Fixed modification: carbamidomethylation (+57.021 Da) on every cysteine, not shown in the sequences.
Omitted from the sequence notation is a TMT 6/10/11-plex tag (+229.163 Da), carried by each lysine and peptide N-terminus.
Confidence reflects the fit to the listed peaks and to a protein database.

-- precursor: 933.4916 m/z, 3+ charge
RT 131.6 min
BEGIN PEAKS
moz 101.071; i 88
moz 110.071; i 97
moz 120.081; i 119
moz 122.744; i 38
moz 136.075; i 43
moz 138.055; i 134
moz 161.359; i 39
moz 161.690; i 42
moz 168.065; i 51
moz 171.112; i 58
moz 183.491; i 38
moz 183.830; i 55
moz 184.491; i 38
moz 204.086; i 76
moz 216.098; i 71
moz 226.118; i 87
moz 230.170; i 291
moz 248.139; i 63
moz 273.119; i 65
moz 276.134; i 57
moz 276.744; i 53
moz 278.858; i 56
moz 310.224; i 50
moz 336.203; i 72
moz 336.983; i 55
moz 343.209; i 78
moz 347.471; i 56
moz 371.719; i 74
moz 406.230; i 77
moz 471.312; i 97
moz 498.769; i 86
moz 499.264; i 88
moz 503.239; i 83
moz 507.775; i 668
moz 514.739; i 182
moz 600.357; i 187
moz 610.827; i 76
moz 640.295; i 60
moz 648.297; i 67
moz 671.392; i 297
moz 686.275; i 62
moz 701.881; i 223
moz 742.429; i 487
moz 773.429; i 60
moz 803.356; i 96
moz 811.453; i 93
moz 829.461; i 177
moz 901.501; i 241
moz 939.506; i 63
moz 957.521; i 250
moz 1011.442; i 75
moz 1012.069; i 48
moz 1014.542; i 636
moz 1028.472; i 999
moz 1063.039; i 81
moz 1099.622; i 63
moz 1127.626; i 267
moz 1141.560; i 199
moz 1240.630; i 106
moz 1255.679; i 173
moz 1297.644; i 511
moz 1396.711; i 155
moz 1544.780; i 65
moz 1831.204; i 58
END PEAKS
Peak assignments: y3 = 343.209 | y4 = 503.239 | y5 = 640.295 | y6 = 803.356 | y8 = 1028.472 | y8²⁺ = 514.739 | y9 = 1141.560 | y10 = 1240.630 | y11 = 1297.644 | y12 = 1396.711 | b2 = 471.312 | b3 = 600.357 | b4 = 671.392 | b5 = 742.429 | b6 = 829.461 | b7 = 957.521 | b8 = 1014.542 | b9 = 1127.626 | b10 = 1255.679 | y8-NH3 = 1011.442 | b6-H2O = 811.453 | b7-H2O = 939.506 | internal GL = 171.112 | internal SQ = 216.098 | internal PQ = 226.118 | internal QF-CO = 248.139 | internal SQG = 273.119 | internal QF = 276.134 | internal PQYHC = 686.275 | imm(Q) = 101.071 | imm(H) = 110.071 | imm(F) = 120.081 | imm(Y) = 136.075 | whole tag = 230.170
Matches:
* IQEAASQGLQFVGVIPQYHCPAR | almost certain, 99%
Precursor error: -0.2 ppm; Explained intensity: 69%; Cleavages seen: 18 of 22; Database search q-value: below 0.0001; Source protein: Raftlin, lipid raft linker 1 (RFTN1, A0ABI7YLI6)

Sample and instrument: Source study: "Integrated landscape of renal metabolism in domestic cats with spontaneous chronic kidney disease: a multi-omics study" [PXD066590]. The sample is from Felis catus. Sample details: material: kidney medulla. Digest: trypsin. Spectrometer: Orbitrap Fusion Lumos.